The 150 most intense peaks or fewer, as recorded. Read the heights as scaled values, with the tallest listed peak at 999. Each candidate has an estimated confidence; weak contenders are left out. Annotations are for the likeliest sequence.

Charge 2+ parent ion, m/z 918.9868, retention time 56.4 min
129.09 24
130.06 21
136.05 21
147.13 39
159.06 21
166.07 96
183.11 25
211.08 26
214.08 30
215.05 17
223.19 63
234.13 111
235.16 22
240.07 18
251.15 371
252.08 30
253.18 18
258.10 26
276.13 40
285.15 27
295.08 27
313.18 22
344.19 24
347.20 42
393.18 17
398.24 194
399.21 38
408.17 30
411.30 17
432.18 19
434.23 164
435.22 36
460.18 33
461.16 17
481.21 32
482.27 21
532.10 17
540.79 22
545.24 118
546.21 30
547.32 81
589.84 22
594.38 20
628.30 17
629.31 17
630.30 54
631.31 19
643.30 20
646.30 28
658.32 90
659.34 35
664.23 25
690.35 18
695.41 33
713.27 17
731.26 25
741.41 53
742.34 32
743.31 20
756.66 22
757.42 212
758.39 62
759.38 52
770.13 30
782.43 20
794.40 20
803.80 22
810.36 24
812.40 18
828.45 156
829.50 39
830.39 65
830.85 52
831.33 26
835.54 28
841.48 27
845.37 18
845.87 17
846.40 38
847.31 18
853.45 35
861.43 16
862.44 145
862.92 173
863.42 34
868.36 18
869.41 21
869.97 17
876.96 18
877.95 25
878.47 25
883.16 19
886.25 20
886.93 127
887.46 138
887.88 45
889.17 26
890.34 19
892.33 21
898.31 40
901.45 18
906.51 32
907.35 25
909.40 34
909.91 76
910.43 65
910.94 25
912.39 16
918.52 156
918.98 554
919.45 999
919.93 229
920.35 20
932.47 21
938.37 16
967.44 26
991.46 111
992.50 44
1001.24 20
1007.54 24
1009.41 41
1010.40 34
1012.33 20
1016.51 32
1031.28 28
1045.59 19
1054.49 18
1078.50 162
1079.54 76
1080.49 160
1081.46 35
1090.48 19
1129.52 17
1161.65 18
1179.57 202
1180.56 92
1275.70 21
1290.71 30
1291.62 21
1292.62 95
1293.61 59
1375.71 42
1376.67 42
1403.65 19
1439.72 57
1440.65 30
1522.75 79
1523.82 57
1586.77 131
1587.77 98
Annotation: none made
First choice: no confident match
Neutral mass: 1835.959 Da

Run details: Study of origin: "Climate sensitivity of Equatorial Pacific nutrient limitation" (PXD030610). Sample conditions: organism: marine plankton community; material: filtered near-surface seawater particles. Enzyme: trypsin. Fragmentation by HCD; spectra measured on Orbitrap Fusion. The fragment scans are low resolution (about ±0.5 m/z).